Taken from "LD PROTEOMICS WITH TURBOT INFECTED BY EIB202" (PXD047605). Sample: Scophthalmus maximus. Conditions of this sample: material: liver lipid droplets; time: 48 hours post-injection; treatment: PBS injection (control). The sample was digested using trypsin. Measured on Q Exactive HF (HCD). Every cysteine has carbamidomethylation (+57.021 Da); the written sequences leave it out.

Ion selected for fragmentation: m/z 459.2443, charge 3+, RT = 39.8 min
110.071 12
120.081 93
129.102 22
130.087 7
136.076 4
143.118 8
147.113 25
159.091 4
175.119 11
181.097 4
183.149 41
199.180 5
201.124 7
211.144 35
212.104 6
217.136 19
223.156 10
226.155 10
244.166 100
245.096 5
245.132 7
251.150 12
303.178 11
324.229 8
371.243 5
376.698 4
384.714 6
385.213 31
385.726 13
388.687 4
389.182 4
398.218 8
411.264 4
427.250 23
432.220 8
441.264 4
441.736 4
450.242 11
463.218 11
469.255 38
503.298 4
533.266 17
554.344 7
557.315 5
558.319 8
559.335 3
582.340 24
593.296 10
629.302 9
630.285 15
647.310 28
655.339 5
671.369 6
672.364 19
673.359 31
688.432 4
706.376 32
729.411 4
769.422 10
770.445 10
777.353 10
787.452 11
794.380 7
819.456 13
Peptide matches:
1) HIFAIFNTEQR 0.80
2) HIFALFNTEQR 0.15
These differ only by I and L, which have the same mass.
Measured neutral mass: 1374.711 Da
Annotation for the first candidate:
immonium H	110.071
immonium F	120.081
y1	175.119
a2	223.156
b2	251.150
y2	303.178
y6-H2O^2	388.687
y6-NH3^2	389.182
b3	398.218
y3	432.220
b4	469.255
y4	533.266
a5	554.344
b5	582.340
y5-H2O	629.302
y5-NH3	630.285
y5	647.310
b6	729.411
y6-NH3	777.353
y6	794.380